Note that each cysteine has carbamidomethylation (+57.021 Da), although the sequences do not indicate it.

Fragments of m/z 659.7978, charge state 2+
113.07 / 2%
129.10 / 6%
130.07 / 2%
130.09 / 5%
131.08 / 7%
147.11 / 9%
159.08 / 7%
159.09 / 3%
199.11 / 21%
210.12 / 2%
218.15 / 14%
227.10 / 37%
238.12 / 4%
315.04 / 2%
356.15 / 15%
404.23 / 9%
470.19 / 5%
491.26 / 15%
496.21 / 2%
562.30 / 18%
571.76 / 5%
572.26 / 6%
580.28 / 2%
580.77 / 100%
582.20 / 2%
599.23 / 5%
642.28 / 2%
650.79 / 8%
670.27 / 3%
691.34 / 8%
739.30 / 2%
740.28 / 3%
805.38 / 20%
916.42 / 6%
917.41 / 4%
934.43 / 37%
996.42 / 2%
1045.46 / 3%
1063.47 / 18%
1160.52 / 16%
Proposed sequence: GTPEENQ[+0.9840]ASWAK - very strong, 98%
Elemental formula: C56H83N15O22
Calculated monoisotopic mass: 1317.5837 Da
Precursor error: -2.0 ppm
Backbone bonds with an ion: 10 of 11
Measured neutral mass: 1317.581 Da
Order not shown by the fragments: G1-T2
Fragment assignments: y1-H2O 129.10, y1-NH3 130.09, a2 131.08, y1 147.11, b2 159.08, W immonium 159.09, int TP 199.11, y2 218.15, int PE 227.10, b3-H2O 238.12, int PEE 356.15, y3 404.23, int PEEN 470.19, y4 491.26, b5-H2O 496.21, y5 562.30, y10-H2O^2+ 571.76, y10-H2O^2+ isotope 572.26, y10^2+ 580.77, int PEENQ[+0.9840] 599.23, precursor-H2O^2+ 650.79, int PEENQ[+0.9840]A 670.27, y6 691.34, b7-H2O 739.30, y7 805.38, y8-H2O 916.42, y8-NH3 917.41, y8 934.43, y9-H2O 1045.46, y9 1063.47, y10 1160.52

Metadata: Sample origin: Homo sapiens. MS2 fragmentation method: HCD.